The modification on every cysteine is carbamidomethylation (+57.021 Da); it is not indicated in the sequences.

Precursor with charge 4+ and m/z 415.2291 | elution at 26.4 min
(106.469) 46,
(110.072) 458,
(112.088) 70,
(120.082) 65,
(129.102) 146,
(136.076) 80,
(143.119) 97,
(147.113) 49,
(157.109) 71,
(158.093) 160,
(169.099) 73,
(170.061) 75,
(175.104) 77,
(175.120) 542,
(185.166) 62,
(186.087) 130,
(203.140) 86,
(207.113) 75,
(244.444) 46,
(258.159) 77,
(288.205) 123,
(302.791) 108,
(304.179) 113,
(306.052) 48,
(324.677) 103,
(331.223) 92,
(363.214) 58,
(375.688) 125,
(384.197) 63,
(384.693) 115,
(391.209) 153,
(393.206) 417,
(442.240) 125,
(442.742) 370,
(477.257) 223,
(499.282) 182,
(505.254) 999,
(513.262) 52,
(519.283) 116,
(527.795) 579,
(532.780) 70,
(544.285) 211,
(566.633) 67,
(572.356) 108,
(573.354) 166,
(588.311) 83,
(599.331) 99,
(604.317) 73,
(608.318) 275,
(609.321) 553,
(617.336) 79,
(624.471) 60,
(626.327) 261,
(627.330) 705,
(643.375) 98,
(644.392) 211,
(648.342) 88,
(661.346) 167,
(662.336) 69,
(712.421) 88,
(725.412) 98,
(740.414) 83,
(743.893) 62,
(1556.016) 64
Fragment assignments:
- immonium H, 110.072
- immonium R-NH3, 112.088
- immonium F, 120.082
- y1-H2O, 157.109
- y1-NH3, 158.093
- y1, 175.120
- b2, 304.179
- y5²⁺, 324.677
- y2, 331.223
- a3, 363.214
- y6-H2O²⁺, 384.197
- y6-NH3²⁺, 384.693
- b3, 391.209
- y6²⁺, 393.206
- y7²⁺, 442.742
- a4, 477.257
- y8²⁺, 499.282
- b4, 505.254
- y9-NH3²⁺, 519.283
- y9²⁺, 527.795
- b5, 604.317
- y5, 648.342
- b6, 661.346
Call: RFSNVGLVHTSERR (confidence 99%)
Elemental formula: C70H116N26O21
Theoretical neutral mass: 1656.8808 Da
Order taken from the database: R1-F2, T10-E12

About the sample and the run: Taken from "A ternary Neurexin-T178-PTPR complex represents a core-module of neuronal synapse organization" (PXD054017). The study's record names Mus musculus and Rattus norvegicus. Multi-epitope affinity purifications with many antibodies against synaptic proteins, using solubilized mouse brain membranes, were analysed by label-free MS to map trans-synaptic protein networks; IgG and target-knockout APs serve as negative controls. Knockdown of the tetraspanin T178B in cultured neurons tested its role in the Neurexin-T178-PTPR core module. Protein digestion was performed with trypsin. For these spectra the fragmentation method was HCD.